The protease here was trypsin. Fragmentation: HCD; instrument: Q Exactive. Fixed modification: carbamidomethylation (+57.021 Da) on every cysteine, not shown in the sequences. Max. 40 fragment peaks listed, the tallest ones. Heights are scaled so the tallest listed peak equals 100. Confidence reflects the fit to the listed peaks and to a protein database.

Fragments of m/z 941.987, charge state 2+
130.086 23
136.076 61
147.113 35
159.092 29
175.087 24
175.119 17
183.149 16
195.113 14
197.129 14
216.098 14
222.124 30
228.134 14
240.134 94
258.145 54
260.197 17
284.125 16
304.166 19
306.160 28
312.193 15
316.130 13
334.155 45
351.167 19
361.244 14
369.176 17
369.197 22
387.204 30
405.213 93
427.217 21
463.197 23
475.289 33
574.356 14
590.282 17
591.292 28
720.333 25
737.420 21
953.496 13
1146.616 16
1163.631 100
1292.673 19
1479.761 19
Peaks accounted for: 147.11: y1 +K; 260.20: y2 +L; 361.24: y3 +T; 475.29: y4 +N; 574.36: y5 +V; 737.42: y6 +Y; 953.50: y8 +TD; 1163.63: y10 +PL; 1292.67: y11 +E; 258.15: b2 +EK; 405.21: b3 +F; 591.29: b4 +W; 720.33: b5 +E; 130.09: y1-NH3; 240.13: b2-H2O; 387.20: b3-H2O; 216.10: int(NT); 306.16: int(FW-CO); 312.19: int(PLT); 316.13: int(WE); 334.16: int(FW); 427.22: int(PLTD); 463.20: int(FWE); 590.28: int(PLTDY); 136.08: imm. Y; 159.09: imm. W
Proposed peptide: EKFWEPLTDYVNTLK, probability 99%
Chemical formula: C89H131N19O26; Matched intensity: 77%; Bond coverage: 11 of 14